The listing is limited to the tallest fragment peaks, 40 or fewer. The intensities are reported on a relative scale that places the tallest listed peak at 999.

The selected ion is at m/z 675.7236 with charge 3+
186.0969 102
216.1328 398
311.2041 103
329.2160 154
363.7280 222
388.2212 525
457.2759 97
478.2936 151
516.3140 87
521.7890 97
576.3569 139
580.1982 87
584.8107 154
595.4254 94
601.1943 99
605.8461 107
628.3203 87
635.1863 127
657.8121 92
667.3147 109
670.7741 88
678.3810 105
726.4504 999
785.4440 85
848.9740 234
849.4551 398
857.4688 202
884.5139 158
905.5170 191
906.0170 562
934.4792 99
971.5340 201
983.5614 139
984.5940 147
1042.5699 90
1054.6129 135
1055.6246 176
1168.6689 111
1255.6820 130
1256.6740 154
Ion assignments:
- y4, 388.22
- y5 +K, 516.31
- y7 +PI, 726.45
- y7++, 363.73
- y9 +NM, 971.53
- y10 +A, 1042.57
- y10++, 521.79
- y13 +GGV, 1255.68
- y18++, 848.97
- y19++ +L, 905.52
- b2 +SK, 216.13
- b3 +L, 329.22
- b5 +GA, 457.28
- b10, 884.51
- b13 +VAN, 1168.67
- y4-NH3++, 186.10
- b3-H2O, 311.20
Top hit: SKLGATIVGGVANMPIKPGSK
Estimated probability: 0.99
Not ruled out: none found
Monoisotopic mass: 2024.1452 Da
Precursor mass error: +1.8 ppm
Share of listed intensity explained: 52%
Bonds covered: 11 of 20
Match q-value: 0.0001
Source protein: rRNA 2'-O-methyltransferase fibrillarin (TGME49_311430, A0A125YVR6)
Location: 126-146
Protein's organism: Toxoplasma gondii
Precursor neutral mass: 2024.149 Da

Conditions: Species of origin: Toxoplasma gondii ME49. The sample: extract: streptavidin enrichment of biotinylated proteins, in-gel tryptic digest. The proteins were cleaved with trypsin.